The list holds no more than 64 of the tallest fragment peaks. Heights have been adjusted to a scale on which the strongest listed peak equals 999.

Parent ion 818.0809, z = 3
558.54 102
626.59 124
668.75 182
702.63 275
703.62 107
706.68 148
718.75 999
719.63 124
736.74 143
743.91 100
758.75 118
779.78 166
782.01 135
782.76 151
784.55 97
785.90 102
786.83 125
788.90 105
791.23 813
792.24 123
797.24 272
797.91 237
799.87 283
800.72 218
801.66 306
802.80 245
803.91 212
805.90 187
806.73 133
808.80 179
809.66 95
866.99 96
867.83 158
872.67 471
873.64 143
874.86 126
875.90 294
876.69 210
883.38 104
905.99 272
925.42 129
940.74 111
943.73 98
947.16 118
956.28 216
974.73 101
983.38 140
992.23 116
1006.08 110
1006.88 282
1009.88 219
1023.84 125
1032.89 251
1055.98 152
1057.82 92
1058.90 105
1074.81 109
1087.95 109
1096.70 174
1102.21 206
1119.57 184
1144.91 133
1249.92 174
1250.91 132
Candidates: {"DM(+15.99)LQHLWTGPISNAAVDVVQGGK": "99%"}
Formula: C107H170N30O34S
Theoretical neutral mass: 2451.2216 Da
Mass error: -0.3 ppm
Intensity explained: 26%
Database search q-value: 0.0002
Protein: alpha,alpha-trehalose-phosphate synthase (UDP-forming) (TPS2, D8T2E5)
Organism: Selaginella moellendorffii
Precursor neutral mass: 2451.221 Da
Peak identities: 702.63 y7, 801.66 y8, 872.67 y9, 943.73 y10, 1057.82 y11, 706.68 y15 2+, 791.23 b14 2+, 983.38 b18 2+, 1032.89 b19 2+, 1096.70 b20 2+, 1144.91 y12 or b22-H2O 2+, 703.62 y7 isotope, 873.64 y9 isotope

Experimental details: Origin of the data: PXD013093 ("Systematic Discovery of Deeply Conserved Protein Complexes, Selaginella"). Taxon: Selaginella moellendorffii. Experimental condition: run type: fraction series; material: green tissue; extract: native protein extract, size exclusion chromatography; fraction: SEC fraction 06. Enzymatic digestion was performed using trypsin. Analysis was carried out on Orbitrap Fusion Lumos. Fragment masses are of low resolution, good to about 0.5 m/z.